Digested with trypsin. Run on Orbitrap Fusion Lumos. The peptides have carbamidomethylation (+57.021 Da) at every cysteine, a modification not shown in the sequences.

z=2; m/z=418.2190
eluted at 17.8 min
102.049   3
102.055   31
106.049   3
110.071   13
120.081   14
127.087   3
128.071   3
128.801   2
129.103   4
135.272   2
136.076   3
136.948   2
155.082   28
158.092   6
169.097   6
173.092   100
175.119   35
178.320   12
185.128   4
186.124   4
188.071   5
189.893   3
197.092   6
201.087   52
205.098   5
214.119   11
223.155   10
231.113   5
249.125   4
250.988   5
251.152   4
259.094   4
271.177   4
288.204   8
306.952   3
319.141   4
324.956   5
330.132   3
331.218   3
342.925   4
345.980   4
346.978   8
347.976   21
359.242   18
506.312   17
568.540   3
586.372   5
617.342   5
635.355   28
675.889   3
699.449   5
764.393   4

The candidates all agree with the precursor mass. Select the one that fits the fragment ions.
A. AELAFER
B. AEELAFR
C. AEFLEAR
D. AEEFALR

Pick D, AEEFALR.

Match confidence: near certain
Explained peaks: 173.092: a2 | 201.087: b2 | 175.119: y1 | 102.055: imm(E) | 635.355: y5 | 359.242: y3 | 506.312: y4 | 120.081: imm(F) | 288.204: y2 | 158.092: y1-NH3 | 617.342: y5-H2O | 185.128: internal AL | 271.177: y2-NH3 | 259.094: internal EE | 764.393: y6 | 330.132: b3